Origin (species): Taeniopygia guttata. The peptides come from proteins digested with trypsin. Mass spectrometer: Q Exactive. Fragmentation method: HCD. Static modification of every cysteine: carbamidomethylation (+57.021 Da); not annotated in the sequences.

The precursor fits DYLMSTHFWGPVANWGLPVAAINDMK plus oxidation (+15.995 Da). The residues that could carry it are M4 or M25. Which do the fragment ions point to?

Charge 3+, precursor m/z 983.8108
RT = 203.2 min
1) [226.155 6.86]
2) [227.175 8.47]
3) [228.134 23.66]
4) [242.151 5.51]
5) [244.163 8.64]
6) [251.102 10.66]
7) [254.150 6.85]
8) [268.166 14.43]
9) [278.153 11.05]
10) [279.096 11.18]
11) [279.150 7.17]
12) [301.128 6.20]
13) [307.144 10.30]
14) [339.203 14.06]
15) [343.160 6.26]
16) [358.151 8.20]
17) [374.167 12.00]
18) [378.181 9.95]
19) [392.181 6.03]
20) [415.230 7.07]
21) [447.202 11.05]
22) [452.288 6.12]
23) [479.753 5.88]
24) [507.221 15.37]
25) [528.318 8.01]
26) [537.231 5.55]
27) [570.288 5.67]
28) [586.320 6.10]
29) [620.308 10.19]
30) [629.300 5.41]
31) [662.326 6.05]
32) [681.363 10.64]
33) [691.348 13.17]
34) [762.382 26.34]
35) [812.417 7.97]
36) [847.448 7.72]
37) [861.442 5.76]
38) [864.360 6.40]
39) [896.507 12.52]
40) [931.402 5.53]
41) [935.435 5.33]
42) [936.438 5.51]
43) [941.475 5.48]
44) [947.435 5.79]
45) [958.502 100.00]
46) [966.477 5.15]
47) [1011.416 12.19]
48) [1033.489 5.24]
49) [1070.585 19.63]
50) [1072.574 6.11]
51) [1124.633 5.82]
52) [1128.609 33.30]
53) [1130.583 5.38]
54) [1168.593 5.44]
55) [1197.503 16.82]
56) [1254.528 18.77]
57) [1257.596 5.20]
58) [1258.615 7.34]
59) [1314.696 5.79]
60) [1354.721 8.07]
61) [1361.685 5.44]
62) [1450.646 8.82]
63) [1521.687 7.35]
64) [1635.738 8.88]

Localization to M4 is in line with y7 at 762.382, y9 at 958.502 and y11 at 1128.609; localization to M25 is not. The modification is placed on M4, which gives DYLM[Oxidation]STHFWGPVANWGLPVAAINDMK.

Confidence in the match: 99%
Fragment assignments:
internal-IN: 228.134
internal-VAA: 242.151
a2: 251.102
internal-GPV: 254.150
internal-PVA: 268.166
y2: 278.153
b2: 279.096
internal-NW: 301.128
internal-PVAA: 339.203
internal-IND: 343.160
internal-NWG: 358.151
b3-H2O: 374.167
b3: 392.181
internal-PVAAI: 452.288
y9++: 479.753
y4: 507.221
y5: 620.308
y6: 691.348
y7: 762.382
y8: 861.442
b7: 864.360
b16-NH3++: 931.402
y9-NH3: 941.475
y9: 958.502
b8: 1011.416
y11: 1128.609
b9: 1197.503
b10: 1254.528
y12: 1314.696
b12: 1450.646
b13: 1521.687
b14: 1635.738